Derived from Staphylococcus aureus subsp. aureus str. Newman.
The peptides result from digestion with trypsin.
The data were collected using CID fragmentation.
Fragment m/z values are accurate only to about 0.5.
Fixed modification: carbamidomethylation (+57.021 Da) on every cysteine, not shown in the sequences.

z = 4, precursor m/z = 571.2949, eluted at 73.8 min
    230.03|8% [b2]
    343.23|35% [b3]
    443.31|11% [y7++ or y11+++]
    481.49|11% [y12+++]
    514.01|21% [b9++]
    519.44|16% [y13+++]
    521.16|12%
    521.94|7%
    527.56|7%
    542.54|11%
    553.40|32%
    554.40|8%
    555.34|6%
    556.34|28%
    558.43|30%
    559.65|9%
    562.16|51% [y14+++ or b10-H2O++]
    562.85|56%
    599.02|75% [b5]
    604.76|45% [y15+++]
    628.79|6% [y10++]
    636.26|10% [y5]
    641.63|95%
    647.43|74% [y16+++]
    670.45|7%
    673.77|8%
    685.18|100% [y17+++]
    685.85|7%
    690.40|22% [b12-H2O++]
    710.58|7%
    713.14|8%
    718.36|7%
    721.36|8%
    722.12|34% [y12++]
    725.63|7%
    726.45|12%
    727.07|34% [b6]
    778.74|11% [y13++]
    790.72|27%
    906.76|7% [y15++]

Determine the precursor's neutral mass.
The calculation (m/z − 1.00728) × 4 returns 2281.150 Da.

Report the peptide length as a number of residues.
It has 19 residues.

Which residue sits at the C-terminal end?
Arginine, R.

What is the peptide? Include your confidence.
{"DNLQQQLDANEQK[Label:13C(6)15N(2)]IEEGK[Label:13C(6)15N(2)]R[Label:13C(6)15N(4)]": "99%"}

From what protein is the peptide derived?
Aminoacyltransferase FemA (femA, P0A0A5), residues 284 to 302 (other genes whose proteins hold it: 2).

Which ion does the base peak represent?
m/z 685.18 is labelled y17+++, which refers to the last 17 residues (LQQQLDANEQKIEEGKR), charge 3+.